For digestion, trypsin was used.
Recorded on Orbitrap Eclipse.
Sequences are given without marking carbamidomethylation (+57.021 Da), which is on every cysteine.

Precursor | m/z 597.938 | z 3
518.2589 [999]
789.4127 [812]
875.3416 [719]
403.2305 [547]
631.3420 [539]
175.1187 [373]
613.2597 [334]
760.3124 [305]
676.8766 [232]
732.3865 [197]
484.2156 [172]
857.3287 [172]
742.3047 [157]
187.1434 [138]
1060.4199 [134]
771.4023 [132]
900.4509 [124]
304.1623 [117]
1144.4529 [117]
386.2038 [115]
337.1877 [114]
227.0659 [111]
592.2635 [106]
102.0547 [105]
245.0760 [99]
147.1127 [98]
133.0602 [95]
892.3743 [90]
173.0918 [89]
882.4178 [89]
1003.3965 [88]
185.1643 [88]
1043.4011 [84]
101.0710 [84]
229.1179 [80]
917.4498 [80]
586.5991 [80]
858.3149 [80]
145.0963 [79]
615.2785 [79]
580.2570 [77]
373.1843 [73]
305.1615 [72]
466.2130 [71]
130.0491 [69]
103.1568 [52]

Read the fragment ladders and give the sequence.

The precursor at m/z 597.938 with charge 3+ has a neutral mass of 1790.792 Da.

y ions, from the C-terminus, starting at water plus a proton (19.018):
y1 175.1187: +156.1009 = R
y2 304.1623: +129.0436 = E
y3 403.2305: +99.0682 = V
y4 518.2589: +115.0284 = D
y5 631.3420: +113.0831 = L/I
y6 732.3865: +101.0445 = T
y7 789.4127: +57.0262 = G
Remainder from the last y ion to MH+: 1002.39 = a gap, left open

Reading from the N-terminal end, the b series starts at a proton (1.007):
b2 245.0760: +244.0687 = tentatively D + E, or M(+15.99) + P, order unknown
b(n) 760.3124: +515.2364 = a gap, left open
b(n) 875.3416: +115.0292 = D
b(n) 1003.3965: +128.0549 = Q
b(n) 1060.4199: +57.0234 = G

These steps get as far as [244.0687 Da][515.2364 Da]DQGTLDVER, leaving the gaps open. I and L are not distinguished.

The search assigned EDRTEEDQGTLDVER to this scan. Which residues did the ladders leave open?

244.0687: ED, 244.070 by calculation
515.2364: RTEE, 515.234 by calculation
Whole peptide: calculated 1790.792 Da, measured 1790.792.

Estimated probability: 0.99
Annotated peaks:
m/z 518.2589: y(4)
m/z 789.4127: y(7)
m/z 875.3416: b(7)
m/z 403.2305: y(3)
m/z 631.3420: y(5)
m/z 175.1187: y(1)
m/z 613.2597: b(5)-H2O
m/z 760.3124: b(6)
m/z 732.3865: y(6)
m/z 484.2156: b(4)-H2O
m/z 857.3287: b(7)-H2O
m/z 742.3047: b(6)-H2O
m/z 1060.4199: b(9)
m/z 771.4023: y(7)-H2O
m/z 900.4509: y(8)-NH3
m/z 304.1623: y(2)
m/z 1144.4529: b(10)-NH3
m/z 386.2038: y(3)-NH3
m/z 227.0659: b(2)-H2O
m/z 592.2635: prec-NH3+++
m/z 102.0547: a(1)
m/z 245.0760: b(2)
m/z 1003.3965: b(8)
m/z 1043.4011: b(9)-NH3
m/z 101.0710: imm Q
m/z 229.1179: int(LD)
m/z 858.3149: b(7)-NH3
m/z 373.1843: a(3)